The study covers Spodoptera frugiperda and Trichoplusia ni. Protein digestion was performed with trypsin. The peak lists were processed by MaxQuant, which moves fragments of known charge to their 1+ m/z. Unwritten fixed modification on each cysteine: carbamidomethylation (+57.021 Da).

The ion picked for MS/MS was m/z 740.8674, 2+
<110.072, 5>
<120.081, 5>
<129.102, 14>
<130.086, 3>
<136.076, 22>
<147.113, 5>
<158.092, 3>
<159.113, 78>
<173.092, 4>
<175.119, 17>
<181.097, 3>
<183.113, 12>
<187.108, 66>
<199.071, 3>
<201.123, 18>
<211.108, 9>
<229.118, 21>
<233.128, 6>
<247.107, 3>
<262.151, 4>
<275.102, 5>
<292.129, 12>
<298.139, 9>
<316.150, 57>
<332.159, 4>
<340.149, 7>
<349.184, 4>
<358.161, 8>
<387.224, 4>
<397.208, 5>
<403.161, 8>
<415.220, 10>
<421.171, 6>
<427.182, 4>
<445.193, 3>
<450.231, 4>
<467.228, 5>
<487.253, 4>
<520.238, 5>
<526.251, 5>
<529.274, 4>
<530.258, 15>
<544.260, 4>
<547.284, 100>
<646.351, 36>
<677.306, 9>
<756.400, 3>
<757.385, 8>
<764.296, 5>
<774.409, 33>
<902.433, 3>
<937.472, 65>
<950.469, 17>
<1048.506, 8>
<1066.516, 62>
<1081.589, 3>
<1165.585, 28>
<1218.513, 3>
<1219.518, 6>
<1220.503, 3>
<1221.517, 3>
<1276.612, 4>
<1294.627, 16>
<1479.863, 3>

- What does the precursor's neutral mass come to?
  1479.720 Da, calculated as (m/z − 1.00728) × 2.

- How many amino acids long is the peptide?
  Residue count: 13.

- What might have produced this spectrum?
  SVEVEYQVPTSSR (99%)

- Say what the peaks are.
  y5	547.284
a2	159.113
b2	187.108
y8	937.472
y9	1066.516
b3	316.150
y6	646.351
y7	774.409
y10	1165.585
Y immonium	136.076
int VE	229.118
int VE-CO	201.123
y1	175.119
y11	1294.627
y5-NH3	530.258
int YQ	292.129
b4	415.220
b3-H2O	298.139
int VE-H2O	211.108
y9-H2O	1048.506
int EVE	358.161
int EYQ-H2O	403.161
y7-NH3	757.385
int EVE-H2O	340.149
int EYQ	421.171
int VEYQ	520.238
b5-H2O	526.251
b4-H2O	397.208
b5	544.260
y3	349.184
y11-H2O	1276.612
y3-NH3	332.159
y2	262.151
y5-H2O	529.274
a4	387.224
y4	450.231
y7-H2O	756.400
y1-NH3	158.092

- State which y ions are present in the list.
  y1, y2, y3, y4, y5, y6, y7, y8, y9, y10 and y11.